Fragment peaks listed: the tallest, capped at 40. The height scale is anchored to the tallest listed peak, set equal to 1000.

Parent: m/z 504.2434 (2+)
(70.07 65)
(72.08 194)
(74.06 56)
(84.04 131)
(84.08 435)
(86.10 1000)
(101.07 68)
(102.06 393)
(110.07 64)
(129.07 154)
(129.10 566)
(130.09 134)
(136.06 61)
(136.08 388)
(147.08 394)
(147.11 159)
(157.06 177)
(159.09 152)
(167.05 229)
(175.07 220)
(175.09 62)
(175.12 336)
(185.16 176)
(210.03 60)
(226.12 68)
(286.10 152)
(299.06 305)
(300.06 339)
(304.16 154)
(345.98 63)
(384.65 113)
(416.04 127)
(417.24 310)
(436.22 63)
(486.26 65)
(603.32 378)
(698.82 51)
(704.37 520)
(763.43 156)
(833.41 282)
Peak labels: 175.12 [y1], 304.16 [y2], 417.24 [y3], 603.32 [y4], 704.37 [y5], 833.41 [y6], 175.07 [b2], 157.06 [b2-H2O], 286.10 [b3-H2O], 147.08 [a2], 74.06 [T immonium], 84.04 [E-H2O immonium], 86.10 [L/I immonium], 102.06 [E immonium], 159.09 [W immonium]
Best hit: SSETWLER
Confidence: near certain
Modifications: none
Calculated mass: 1006.4720 Da
Precursor error: +0.3 ppm
Intensity explained: 53%
Neutral mass: 1006.472 Da

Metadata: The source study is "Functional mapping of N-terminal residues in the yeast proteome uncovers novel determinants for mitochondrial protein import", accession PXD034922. Sample from Saccharomyces cerevisiae. enzyme=trypsin. Precursors were fragmented using HCD; instrument: Q Exactive.